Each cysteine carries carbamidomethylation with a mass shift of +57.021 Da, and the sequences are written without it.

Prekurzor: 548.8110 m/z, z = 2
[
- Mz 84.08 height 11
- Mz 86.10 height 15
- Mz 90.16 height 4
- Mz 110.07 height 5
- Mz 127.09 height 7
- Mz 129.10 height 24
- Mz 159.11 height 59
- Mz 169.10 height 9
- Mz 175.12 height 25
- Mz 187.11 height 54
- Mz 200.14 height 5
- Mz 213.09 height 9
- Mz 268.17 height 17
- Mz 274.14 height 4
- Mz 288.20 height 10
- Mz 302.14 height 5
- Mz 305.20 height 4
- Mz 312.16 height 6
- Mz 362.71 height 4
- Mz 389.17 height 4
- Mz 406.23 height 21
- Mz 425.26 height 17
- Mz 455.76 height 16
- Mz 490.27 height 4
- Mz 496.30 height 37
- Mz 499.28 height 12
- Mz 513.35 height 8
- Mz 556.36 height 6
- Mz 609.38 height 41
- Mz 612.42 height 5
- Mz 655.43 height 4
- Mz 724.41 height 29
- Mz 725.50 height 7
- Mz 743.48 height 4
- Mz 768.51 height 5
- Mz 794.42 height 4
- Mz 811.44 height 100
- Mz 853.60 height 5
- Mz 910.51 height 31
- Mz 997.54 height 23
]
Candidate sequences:
- VSVSDIAHIR: 0.99
Modifications: none; Error: +3.5 ppm; Bond coverage: 9 of 9; Observed mass: 1095.607 Da; Stretches of unproven order: none
Marked peaks: 175.12 [y1], 288.20 [y2], 425.26 [y3], 496.30 [y4], 609.38 [y5], 305.20 [y5^2], 724.41 [y6], 362.71 [y6^2], 811.44 [y7], 406.23 [y7^2], 910.51 [y8], 455.76 [y8^2], 997.54 [y9], 499.28 [y9^2], 187.11 [b2], 794.42 [y7-17], 490.27 [y9-18^2], 169.10 [b2-18], 268.17 [b3-18], 159.11 [a2], 274.14 [int(SVS)], 302.14 [int(VSD)], 389.17 [int(SVSD)], 86.10 [immonium L/I], 110.07 [immonium H]

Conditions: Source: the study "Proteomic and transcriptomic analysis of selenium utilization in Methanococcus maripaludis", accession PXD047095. The biological material was derived from Methanococcus maripaludis. The sample: strain: JJ (DSM 2067); genome: CP026606; material: cells; medium: McSe medium. Protease for the digest: trypsin. Instrument = Q Exactive; fragmentation = HCD.